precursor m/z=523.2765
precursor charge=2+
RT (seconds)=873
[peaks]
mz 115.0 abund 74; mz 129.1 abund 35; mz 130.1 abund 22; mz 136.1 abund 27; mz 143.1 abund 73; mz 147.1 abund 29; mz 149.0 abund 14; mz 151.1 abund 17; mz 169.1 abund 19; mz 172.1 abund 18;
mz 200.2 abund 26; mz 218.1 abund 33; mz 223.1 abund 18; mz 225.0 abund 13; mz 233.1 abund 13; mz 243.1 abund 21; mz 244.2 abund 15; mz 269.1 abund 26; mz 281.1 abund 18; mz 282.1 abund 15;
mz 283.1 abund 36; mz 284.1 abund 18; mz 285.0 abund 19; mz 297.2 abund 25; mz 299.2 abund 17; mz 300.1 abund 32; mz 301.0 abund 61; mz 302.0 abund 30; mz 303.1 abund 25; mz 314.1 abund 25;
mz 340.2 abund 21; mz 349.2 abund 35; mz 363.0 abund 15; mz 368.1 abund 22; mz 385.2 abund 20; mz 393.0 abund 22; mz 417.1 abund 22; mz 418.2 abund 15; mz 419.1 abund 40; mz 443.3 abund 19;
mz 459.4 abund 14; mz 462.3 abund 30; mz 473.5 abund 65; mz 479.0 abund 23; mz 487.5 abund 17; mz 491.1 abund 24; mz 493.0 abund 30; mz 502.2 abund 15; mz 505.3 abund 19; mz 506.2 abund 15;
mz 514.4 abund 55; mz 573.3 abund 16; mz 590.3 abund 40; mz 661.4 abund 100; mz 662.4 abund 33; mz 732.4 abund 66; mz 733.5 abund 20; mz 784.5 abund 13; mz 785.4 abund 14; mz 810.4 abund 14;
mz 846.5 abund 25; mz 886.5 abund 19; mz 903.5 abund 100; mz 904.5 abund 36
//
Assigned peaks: y1+ +K (147.1), y2+ +A (218.1), y3+ +M (349.2), y4+ +L (462.3), y5+ +Q (590.3), y6+ +A (661.4), y7+ +A (732.4), y8+ +N (846.5), y9+ +G (903.5), b2+ +AA (143.1), b4+ +GN (314.1), b5+ +A (385.2), y1-H2O+ (129.1), y5-NH3+ (573.3), y9-NH3+ (886.5), b4-NH3+ (297.2), b5-NH3+ (368.1), b9-H2O+ (810.4), a2+ (115.0), a3+ (172.1), b3+ or y2-H2O+ (200.2), parent-H2O++ (514.4), y6+ 13C (662.4), y7+ 13C (733.5), y9+ 13C (904.5)
Shortlist:
- AAGNAAQLMAK (0.99)
Molecular formula: C43H76N14O14S | Precursor mass error: -0.2 ppm | Explained intensity: 52% | Backbone bonds with an ion: 9 of 10 | Source protein: Large ribosomal subunit protein uL2 (rplB, B8I7Y2) | Organism: Ruminiclostridium cellulolyticum

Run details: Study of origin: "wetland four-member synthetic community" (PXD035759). Experimental condition: organism: Ruminiclostridium cellulolyticum + Desulfovibrio vulgaris + Methanospirillum hungatei + Methanosaeta concilii; strain: H10 + Hildenborough + JF-1 + GP6; material: cells (quad-culture cell pellet); medium: modified VM medium with 10 g/L cellulose. Protease: trypsin. Fragmentation: HCD; instrument: LTQ Orbitrap Elite. Fragment masses are of low resolution, good to about 0.5 m/z.